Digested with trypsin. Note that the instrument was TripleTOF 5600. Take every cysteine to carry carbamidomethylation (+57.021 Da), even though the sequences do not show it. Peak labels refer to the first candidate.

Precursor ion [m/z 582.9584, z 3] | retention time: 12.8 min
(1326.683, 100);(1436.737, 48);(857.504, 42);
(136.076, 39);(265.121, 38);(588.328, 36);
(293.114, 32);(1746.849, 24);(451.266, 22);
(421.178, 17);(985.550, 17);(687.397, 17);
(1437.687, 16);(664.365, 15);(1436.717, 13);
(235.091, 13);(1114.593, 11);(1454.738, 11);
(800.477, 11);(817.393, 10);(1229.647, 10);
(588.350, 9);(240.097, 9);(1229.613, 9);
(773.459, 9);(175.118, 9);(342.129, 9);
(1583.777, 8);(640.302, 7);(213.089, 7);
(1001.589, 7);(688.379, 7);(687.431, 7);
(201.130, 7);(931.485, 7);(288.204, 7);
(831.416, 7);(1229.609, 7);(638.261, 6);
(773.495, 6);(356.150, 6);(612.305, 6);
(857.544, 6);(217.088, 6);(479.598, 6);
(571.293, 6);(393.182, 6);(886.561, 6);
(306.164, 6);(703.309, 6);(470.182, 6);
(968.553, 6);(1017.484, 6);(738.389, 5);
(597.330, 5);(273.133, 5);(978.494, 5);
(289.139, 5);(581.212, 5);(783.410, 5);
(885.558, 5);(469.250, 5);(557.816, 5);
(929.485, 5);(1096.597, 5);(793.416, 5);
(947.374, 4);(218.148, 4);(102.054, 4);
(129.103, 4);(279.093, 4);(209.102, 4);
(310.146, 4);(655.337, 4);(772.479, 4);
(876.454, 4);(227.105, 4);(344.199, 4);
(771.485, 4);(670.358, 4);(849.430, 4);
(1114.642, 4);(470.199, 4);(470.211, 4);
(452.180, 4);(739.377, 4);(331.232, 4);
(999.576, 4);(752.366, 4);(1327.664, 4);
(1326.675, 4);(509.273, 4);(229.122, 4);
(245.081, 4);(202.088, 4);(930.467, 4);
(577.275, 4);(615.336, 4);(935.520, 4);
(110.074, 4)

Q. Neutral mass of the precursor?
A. Taking the proton mass 1.00728 off the m/z and then multiplying by 3 gives 1745.853 Da.

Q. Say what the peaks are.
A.
m/z 175.12: y1 +R
m/z 288.20: y2 +L
m/z 451.27: y3 +Y
m/z 588.33: y4 +H
m/z 687.40: y5 +V
m/z 344.20: y5++
m/z 800.48: y6 +L
m/z 857.50: y7 +G
m/z 985.55: y8 +Q
m/z 1114.59: y9 +E
m/z 1229.61: y10 +D
m/z 1326.68: y11 +P
m/z 1454.74: y12 +Q
m/z 1583.78: y13 +E
m/z 293.11: b2 +YE
m/z 421.18: b3 +Q
m/z 947.37: b8
m/z 571.29: y4-NH3
m/z 670.36: y5-NH3
m/z 1096.60: y9-H2O
m/z 655.34: y11-NH3++
m/z 1436.74: y12-H2O
m/z 1437.69: y12-NH3
m/z 265.12: a2
m/z 393.18: a3
m/z 577.28: precursor-NH3+++
m/z 1746.85: precursor
m/z 213.09: internal PD
m/z 342.13: internal PDE
m/z 102.05: imm(E)
m/z 110.07: imm(H)
m/z 136.08: imm(Y)

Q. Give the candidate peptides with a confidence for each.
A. YEQPDEQGLVHYLR, very high

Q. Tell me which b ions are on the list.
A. b2, b3 and b8.

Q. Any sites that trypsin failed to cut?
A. Zero.

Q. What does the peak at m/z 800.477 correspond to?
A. Identity of m/z 800.477: y6 - the last 6 residues (LVHYLR), charge 1+.

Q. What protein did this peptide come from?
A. Cytochrome b-c1 complex subunit 2, mitochondrial (A0A0K0DYN6), residues 48 to 61.